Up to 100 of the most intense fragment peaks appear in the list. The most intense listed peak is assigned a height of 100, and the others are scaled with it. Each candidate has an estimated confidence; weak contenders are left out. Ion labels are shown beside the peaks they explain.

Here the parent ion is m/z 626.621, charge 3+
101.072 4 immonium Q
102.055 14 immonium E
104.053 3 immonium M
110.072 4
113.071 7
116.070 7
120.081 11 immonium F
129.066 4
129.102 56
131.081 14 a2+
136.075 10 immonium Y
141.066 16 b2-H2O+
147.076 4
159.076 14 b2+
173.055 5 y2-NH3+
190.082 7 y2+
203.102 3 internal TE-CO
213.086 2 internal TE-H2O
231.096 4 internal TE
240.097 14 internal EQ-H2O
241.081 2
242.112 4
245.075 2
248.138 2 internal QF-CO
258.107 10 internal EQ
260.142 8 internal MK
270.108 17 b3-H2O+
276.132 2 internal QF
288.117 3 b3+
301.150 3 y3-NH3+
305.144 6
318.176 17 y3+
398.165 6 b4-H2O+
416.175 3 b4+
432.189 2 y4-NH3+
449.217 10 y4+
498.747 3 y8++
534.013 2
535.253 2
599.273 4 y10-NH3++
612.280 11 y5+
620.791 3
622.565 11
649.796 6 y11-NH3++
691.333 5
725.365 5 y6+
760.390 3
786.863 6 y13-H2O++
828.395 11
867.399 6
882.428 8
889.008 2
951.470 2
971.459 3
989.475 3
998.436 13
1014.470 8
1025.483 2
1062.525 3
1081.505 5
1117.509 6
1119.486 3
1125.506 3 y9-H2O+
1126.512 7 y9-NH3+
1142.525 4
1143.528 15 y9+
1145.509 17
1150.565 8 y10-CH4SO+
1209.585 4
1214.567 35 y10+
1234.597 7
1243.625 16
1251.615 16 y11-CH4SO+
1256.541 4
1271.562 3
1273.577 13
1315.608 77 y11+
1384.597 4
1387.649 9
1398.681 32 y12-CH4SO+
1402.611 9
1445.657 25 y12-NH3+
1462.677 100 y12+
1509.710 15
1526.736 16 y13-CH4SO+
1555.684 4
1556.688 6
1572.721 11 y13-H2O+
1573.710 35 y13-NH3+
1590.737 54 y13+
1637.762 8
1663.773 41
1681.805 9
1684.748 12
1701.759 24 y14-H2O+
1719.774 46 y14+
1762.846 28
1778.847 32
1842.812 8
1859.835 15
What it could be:
#1 GTEQFTAM(ox)RDLYMKNG 0.99
Modifications: oxidation on M8
Chemical formula: C79H124N22O27S2
Theoretical neutral mass: 1876.8448 Da
Intensity explained: 61%
Cleavages seen: 12 of 15
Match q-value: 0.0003

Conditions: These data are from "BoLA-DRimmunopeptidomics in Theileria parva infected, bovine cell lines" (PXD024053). Organism of origin: Bos taurus. Digestion: none; peptides measured without protease treatment.